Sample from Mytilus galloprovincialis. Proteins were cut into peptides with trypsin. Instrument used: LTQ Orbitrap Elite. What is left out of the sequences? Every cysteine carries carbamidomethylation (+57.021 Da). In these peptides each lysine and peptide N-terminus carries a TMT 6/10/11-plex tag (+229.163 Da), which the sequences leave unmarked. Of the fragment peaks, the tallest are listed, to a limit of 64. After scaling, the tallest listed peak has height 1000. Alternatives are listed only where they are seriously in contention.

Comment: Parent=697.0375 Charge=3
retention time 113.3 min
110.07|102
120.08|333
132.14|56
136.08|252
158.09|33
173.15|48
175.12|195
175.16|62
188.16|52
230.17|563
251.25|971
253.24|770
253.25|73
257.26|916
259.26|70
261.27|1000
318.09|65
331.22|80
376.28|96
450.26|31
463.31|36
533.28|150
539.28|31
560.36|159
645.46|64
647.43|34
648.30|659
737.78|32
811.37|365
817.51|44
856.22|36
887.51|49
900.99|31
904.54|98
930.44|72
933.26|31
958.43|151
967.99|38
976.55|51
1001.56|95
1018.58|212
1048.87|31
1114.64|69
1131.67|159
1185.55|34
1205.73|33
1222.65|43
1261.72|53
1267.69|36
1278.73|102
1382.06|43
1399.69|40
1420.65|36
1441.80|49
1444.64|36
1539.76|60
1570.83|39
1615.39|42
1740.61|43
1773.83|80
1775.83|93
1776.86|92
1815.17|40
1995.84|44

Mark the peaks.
{"imm F": 120.08, "imm Y": 136.08, "y1-NH3": 158.09, "y1": 175.12, "intact tag": 230.17, "int. SDD": 318.09, "b1": 331.22, "b3": 533.28, "y3": 645.46, "b4": 648.30, "b5": 811.37, "y5": 817.51, "y6-NH3": 887.51, "y6": 904.54, "a6": 930.44, "b6": 958.43, "y7-NH3": 1001.56, "y7": 1018.58, "y8-NH3": 1114.64, "y8": 1131.67, "b8": 1185.55, "y9-NH3": 1261.72, "y9": 1278.73, "y10": 1441.80, "b11": 1444.64}

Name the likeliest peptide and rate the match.
TSDDYFLNSGDKIR, 99%

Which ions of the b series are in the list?
b1, b3, b4, b5, b6, b8 and b11.

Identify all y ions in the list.
y1, y3, y5, y6, y7, y8, y9 and y10.